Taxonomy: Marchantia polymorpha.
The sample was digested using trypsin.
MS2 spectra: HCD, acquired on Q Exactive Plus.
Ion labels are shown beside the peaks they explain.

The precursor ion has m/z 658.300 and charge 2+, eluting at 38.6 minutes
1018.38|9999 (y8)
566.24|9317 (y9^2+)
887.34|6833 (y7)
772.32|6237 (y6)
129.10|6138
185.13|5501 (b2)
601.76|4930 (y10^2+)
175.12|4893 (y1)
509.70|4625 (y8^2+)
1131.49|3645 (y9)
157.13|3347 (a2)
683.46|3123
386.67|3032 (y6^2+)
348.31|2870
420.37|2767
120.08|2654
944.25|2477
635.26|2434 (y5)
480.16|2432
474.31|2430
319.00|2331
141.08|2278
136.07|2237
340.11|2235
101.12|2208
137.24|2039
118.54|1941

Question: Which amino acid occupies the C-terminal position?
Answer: Arginine, R.

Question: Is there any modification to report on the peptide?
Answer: No, there is none to report.

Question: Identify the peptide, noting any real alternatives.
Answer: LAIMDHDESER, very high, 99%

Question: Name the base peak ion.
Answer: Ion y8 is the peak at m/z 1018.38: the last 8 residues (MDHDESER), charge 1+.

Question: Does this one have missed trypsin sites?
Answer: The peptide contains none.

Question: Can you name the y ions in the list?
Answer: y1, y5, y6, y7, y8, y9 and y10.

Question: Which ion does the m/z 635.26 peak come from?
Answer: That's y5 at m/z 635.26, in other words the last 5 residues (DESER), charge 1+.